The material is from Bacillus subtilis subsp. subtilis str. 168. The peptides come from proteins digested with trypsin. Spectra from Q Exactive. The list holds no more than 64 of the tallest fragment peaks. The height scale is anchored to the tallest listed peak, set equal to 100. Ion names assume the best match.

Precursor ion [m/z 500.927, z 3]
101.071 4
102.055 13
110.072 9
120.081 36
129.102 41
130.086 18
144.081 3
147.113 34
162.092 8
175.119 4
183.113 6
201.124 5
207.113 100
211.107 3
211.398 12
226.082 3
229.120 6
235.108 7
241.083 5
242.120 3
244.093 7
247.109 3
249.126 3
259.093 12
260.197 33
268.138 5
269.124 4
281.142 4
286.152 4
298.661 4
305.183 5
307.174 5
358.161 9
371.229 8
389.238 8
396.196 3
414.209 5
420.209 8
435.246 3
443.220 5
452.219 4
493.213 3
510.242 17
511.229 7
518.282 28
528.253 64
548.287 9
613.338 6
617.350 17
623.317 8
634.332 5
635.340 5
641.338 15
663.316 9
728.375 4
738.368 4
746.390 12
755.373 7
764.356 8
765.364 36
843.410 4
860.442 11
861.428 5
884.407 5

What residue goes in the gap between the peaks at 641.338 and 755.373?
Gap 114.035: asparagine (N), residue mass 114.043.

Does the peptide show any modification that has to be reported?
The answer is no.

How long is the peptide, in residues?
Length: 12 residues.

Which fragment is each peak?
y1 +K (147.113) | y2 +L (260.197) | y3 +E (389.238) | y4 +E (518.282) | y5 +V (617.350) | y6 +E (746.390) | y7 +N (860.442) | b2 +ER (286.152) | b3 +Q (414.209) | b4 +N (528.253) | b5 +L (641.338) | b6 +N (755.373) | y1-H2O (129.102) | y1-NH3 (130.086) | y3-H2O (371.229) | y6-H2O (728.375) | y7-NH3 (843.410) | b2-H2O (268.138) | b2-NH3 (269.124) | b3-H2O (396.196) | b4-H2O (510.242) | b4-NH3 (511.229) | a1 (102.055) | a5 (613.338) | internal EV-CO (201.124) | internal EV-H2O (211.107) | internal NE-H2O (226.082) | internal EV (229.120) | internal EE-H2O (241.083) | internal NE (244.093) | internal EE (259.093) | internal EVE (358.161) | immonium Q (101.071)

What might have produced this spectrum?
ERQNLNEVEELK
Reliability: firm, 99%
Other contenders: none

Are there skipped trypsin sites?
The missed-cleavage count is 1, with no cut after R2.

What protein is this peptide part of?
Ribosome maturation factor RimM (rimM, O31740), residues 71 to 82.